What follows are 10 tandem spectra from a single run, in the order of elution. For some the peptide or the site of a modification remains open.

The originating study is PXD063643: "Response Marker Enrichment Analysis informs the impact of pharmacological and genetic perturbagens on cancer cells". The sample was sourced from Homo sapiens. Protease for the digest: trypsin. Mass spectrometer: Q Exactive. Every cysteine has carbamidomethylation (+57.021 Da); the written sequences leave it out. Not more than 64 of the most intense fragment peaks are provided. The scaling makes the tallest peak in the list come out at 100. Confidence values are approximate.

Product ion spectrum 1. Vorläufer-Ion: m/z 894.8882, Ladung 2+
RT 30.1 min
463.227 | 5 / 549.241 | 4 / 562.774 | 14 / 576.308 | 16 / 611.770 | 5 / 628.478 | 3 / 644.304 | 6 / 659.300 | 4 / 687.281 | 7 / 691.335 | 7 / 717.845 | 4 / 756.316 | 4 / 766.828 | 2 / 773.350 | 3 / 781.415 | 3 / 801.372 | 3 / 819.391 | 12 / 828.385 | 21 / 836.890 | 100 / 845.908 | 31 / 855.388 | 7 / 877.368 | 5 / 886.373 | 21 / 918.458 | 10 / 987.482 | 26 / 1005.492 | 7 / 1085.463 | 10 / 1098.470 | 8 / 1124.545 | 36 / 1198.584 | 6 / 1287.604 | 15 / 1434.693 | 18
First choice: QQFYHS(+79.97)VQDLSGGSR 99%
Mass error: -0.5 ppm
Explained intensity: 60%
Bond coverage: 8 of 14
Observed mass: 1787.762 Da
Marked peaks: y11-H3PO4+ = 1124.545, p-H3PO4++ = 845.908, y10-H3PO4+ = 987.482, p-NH3++ = 886.373, y13-H3PO4+ = 1434.693, y6+ = 576.308, y12-H3PO4+ = 1287.604, y11-H3PO4++ = 562.774, y8+ = 819.391, y9+ = 918.458, y10+ = 1085.463, y7+ = 691.335, b5-NH3+ = 687.281, y12-H3PO4++ = 644.304, y5+ = 463.227, y11++ = 611.770, b4-H2O+ = 549.241, y13-H3PO4++ = 717.845, b6-H3PO4+ = 773.350, y8-H2O+ = 801.372, y13++ = 766.828

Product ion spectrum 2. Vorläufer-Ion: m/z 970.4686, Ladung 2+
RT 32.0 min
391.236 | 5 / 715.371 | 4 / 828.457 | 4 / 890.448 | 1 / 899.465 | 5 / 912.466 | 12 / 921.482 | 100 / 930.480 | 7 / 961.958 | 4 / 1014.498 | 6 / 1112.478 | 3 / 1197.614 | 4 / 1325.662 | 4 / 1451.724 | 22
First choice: TTEINRLPSANQGS(+79.97)PFK 90%
Mass error: +1.3 ppm
Explained intensity: 86%
Bond coverage: 5 of 16
Observed mass: 1938.923 Da
Marked peaks: p-H3PO4++ = 921.482, b14-H3PO4+ = 1451.724, y10-H3PO4+ = 1014.498, y3+ = 391.236, b7+ = 828.457, b12+ = 1325.662, b6+ = 715.371, b11+ = 1197.614, p-NH3++ = 961.958, y10+ = 1112.478

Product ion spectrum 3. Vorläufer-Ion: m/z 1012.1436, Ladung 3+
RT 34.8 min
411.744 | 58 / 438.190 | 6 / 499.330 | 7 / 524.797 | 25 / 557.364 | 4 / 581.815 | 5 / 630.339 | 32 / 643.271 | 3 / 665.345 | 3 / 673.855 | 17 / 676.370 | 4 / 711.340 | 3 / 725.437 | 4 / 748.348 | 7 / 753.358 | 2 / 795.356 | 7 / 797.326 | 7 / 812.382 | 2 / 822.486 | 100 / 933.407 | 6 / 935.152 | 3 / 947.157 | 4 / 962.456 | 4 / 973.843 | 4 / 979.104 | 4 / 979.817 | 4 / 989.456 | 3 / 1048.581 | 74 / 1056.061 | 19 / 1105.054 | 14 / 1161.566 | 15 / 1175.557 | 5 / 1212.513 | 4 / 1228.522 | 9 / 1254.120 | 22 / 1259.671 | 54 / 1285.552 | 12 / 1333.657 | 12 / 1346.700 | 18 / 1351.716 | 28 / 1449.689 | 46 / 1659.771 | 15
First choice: ASLGTGTAS(+79.97)PRTS(+79.97)LEVSPNPEPPEKPVR 45%; alternatively ASLGTGTAS(+79.97)PRT(+79.97)SLEVSPNPEPPEKPVR 20%; alternatively ASLGTGT(+79.97)ASPRTS(+79.97)LEVSPNPEPPEKPVR 10%; alternatively ASLGTGT(+79.97)ASPRT(+79.97)SLEVSPNPEPPEKPVR 5%
The fragments leave the site open.
Observed mass: 3033.409 Da
Marked peaks, assuming the first: y7+ = 822.486, y9+ = 1048.581, y7++ = 411.744, y11+ = 1259.671, y11++ = 630.339, y9++ = 524.797, y23-H3PO4++ = 1254.120, y19-H3PO4++ = 1056.061, y12+ = 1346.700, y12++ = 673.855, y19++ = 1105.054, y4+ = 499.330, y10++ = 581.815, y6+ = 725.437, y12-NH3++ = 665.345

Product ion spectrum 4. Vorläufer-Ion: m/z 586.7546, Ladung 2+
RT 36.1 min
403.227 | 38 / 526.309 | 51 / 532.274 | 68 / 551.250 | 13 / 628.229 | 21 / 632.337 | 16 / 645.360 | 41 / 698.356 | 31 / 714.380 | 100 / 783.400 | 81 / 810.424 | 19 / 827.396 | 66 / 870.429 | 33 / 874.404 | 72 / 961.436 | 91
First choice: LSCS(+79.97)LEDLR 99%
Mass error: +0.2 ppm
Explained intensity: 55%
Bond coverage: 3 of 8
Observed mass: 1171.495 Da
Marked peaks: y6-H3PO4+ = 714.380, y8-H3PO4+ = 961.436, y7-H3PO4+ = 874.404, y4+ = 532.274, y5+ = 645.360, y3+ = 403.227

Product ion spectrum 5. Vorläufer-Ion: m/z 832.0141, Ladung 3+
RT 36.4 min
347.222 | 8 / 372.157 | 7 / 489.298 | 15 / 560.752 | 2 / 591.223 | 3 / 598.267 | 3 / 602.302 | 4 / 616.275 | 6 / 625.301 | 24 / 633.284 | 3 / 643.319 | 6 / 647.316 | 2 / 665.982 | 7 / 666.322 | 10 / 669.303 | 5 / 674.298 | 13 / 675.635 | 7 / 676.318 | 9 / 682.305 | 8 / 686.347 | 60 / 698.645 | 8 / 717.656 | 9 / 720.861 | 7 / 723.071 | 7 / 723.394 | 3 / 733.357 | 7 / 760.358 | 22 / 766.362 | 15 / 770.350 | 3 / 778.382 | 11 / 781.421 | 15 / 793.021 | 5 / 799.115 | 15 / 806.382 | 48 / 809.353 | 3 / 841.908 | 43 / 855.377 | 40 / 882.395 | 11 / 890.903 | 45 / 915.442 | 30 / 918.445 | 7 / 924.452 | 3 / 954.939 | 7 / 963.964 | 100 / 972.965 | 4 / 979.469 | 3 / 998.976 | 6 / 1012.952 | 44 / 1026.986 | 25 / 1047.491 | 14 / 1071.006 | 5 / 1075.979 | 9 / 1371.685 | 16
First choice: TGSGS(+79.97)PFAGNS(+79.97)PAREGEQDAASLK 75%; alternatively TGS(+79.97)GSPFAGNS(+79.97)PAREGEQDAASLK 5%; alternatively T(+79.97)GSGSPFAGNS(+79.97)PAREGEQDAASLK 5%
The fragments leave the site open.
Observed mass: 2493.020 Da
Marked peaks, assuming the first: y19-H3PO4++ = 963.964, y13++ = 686.347, y16-H3PO4++ = 806.382, y17++ = 890.903, y19++ = 1012.952, y17-H3PO4++ = 841.908, y16++ = 855.377, y18-H3PO4++ = 915.442, y13+ = 1371.685, y5+ = 489.298, y10+ = 1047.491, y17-NH3++ = 882.395, y21-H3PO4++ = 1075.979, y14-H3PO4++ = 720.861, b5-H3PO4+ = 372.157, y9+ = 918.445, b7-H3PO4+ = 616.275, y11++ = 602.302

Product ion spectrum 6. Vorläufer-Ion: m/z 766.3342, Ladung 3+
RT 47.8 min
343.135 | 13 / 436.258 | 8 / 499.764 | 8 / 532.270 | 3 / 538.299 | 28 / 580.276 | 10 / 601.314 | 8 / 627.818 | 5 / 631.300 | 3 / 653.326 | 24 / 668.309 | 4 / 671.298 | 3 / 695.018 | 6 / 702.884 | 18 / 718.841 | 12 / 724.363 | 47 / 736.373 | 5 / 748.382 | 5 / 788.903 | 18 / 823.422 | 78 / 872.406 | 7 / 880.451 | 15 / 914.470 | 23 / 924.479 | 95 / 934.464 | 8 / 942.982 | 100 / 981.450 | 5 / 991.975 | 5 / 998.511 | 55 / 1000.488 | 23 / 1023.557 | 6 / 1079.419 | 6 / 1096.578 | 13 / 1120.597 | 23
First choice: TDGS(+79.97)IS(+79.97)GDRQPVTVADYISR 75%; alternatively T(+79.97)DGSIS(+79.97)GDRQPVTVADYISR 20%
The fragments leave the site open.
Observed mass: 2295.981 Da
Marked peaks, assuming the first: y8+ = 924.479, y6+ = 724.363, y4+ = 538.299, y5+ = 653.326, y10+ = 1120.597, y12++ = 702.884, y14++ = 788.903, y15++ = 872.406, b10-H3PO4+ = 1079.419, y9+ = 1023.557, y18-H3PO4++ = 991.975

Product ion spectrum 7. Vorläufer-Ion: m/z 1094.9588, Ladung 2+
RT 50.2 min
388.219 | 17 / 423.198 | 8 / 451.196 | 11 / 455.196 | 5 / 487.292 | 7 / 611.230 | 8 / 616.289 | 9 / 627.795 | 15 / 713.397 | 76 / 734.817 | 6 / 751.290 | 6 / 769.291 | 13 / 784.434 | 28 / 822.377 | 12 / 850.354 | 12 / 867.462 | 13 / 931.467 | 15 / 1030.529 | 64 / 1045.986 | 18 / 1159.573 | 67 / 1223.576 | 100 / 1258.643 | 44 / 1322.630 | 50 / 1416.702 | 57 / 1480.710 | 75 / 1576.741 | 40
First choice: AYS(+79.97)FCGTVEYM(+15.99)APEVVNR 90%
Mass error: +1.1 ppm
Explained intensity: 81%
Bond coverage: 7 of 17
Observed mass: 2187.903 Da
Marked peaks: y10+ = 1223.576, y6+ = 713.397, y13+ = 1480.710, y10-CH4SO+ = 1159.573, y9-CH4SO+ = 1030.529, y11+ = 1322.630, y11-CH4SO+ = 1258.643, y14-CH4SO+ = 1576.741, y7+ = 784.434, p-H3PO4++ = 1045.986, y8+ = 931.467, y8-CH4SO+ = 867.462, b7-H3PO4+ = 769.291, b4-H3PO4+ = 451.196, b5-H3PO4+ = 611.230, y4+ = 487.292

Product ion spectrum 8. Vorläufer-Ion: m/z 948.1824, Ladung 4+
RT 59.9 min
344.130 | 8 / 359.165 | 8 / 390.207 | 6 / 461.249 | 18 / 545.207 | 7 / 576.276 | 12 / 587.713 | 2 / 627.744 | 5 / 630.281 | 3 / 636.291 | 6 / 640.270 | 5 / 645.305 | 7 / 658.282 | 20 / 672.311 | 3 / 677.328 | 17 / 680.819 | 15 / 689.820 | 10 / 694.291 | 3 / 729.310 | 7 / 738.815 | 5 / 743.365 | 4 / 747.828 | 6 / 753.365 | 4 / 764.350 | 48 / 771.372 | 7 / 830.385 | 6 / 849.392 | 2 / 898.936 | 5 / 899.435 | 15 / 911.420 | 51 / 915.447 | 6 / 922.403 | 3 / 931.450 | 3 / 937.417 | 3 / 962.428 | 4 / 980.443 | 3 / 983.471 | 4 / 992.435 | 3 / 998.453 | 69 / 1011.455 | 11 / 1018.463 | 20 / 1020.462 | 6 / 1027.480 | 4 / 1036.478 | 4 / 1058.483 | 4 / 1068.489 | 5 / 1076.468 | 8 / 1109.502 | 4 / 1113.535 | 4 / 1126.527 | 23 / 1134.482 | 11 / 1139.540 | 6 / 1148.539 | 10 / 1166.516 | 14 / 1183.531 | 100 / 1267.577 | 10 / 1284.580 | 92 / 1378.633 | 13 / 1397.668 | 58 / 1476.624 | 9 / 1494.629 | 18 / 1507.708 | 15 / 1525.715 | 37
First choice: STST(+79.97)PNVHMVSTTAPMDSNLIQLTGQSFSTDAAGSR 45%; alternatively S(+79.97)TSTPNVHMVSTTAPMDSNLIQLTGQSFSTDAAGSR 20%; alternatively STS(+79.97)TPNVHMVSTTAPMDSNLIQLTGQSFSTDAAGSR 15%; alternatively ST(+79.97)STPNVHMVSTTAPMDSNLIQLTGQSFSTDAAGSR 10%
The fragments leave the site open.
Observed mass: 3788.700 Da
Marked peaks, assuming the first: y12+ = 1183.531, y13+ = 1284.580, y10+ = 998.453, y14+ = 1397.668, y9+ = 911.420, y8+ = 764.350, y15+ = 1525.715, y11+ = 1126.527, int(PMDSNL) = 658.282, b14+ = 1494.629, y5+ = 461.249, y7+ = 677.328, y15-H2O+ = 1507.708, y12-NH3+ = 1166.516, y6+ = 576.276, b10+ = 1134.482, y13-NH3+ = 1267.577, y22++ = 1148.539, b14-H2O+ = 1476.624, b20++ = 1076.468, int(PMD) = 344.130, y4+ = 390.207, y22-H2O++ = 1139.540, b14++ = 747.828, b14-H2O++ = 738.815, b20-H3PO4++ = 1027.480, y11-NH3+ = 1109.502, b10-H3PO4+ = 1036.478, y10-H2O+ = 980.443, b9-H3PO4+ = 937.417

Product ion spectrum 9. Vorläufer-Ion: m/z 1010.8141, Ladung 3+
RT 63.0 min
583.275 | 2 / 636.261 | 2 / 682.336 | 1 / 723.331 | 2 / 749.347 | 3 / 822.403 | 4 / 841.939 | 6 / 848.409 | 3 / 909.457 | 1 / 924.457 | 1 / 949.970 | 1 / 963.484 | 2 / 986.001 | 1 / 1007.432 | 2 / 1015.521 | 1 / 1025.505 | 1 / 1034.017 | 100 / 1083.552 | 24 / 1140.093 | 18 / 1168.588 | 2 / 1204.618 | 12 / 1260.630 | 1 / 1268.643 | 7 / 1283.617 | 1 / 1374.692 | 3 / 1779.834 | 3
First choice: TT(+79.97)PDQELVPASEPVWERPWSVEEIR 75%; alternatively T(+79.97)TPDQELVPASEPVWERPWSVEEIR 15%
The fragments leave the site open.
Observed mass: 3029.420 Da
Marked peaks, assuming the first: y17++ = 1034.017, y18++ = 1083.552, y19++ = 1140.093, y20++ = 1204.618, y21++ = 1268.643, y13++ = 841.939, y23++ = 1374.692, b9-H3PO4+ = 963.484, int(PDQEL) = 583.275, y15++ = 949.970, y17-NH3++ = 1025.505, int(PDQELV) = 682.336, y8+ = 1015.521

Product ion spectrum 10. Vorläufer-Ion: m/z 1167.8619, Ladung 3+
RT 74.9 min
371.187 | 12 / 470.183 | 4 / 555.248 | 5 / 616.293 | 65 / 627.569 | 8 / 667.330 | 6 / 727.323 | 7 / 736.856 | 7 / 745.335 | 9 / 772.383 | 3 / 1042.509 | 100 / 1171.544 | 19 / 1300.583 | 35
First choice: ETINNLDTS(+79.97)SSDFTILQEIEEPSLEPENEK 10%; alternatively ETINNLDTSS(+79.97)SDFTILQEIEEPSLEPENEK 10%; alternatively ETINNLDTSSS(+79.97)DFTILQEIEEPSLEPENEK 10%; alternatively ETINNLDTSSSDFT(+79.97)ILQEIEEPSLEPENEK 10%
The fragments leave the site open.
Observed mass: 3500.564 Da
Marked peaks, assuming the first: y9+ = 1042.509, y5+ = 616.293, y11+ = 1300.583, y10+ = 1171.544, y6+ = 745.335, y6-H2O+ = 727.323, b5-NH3+ = 555.248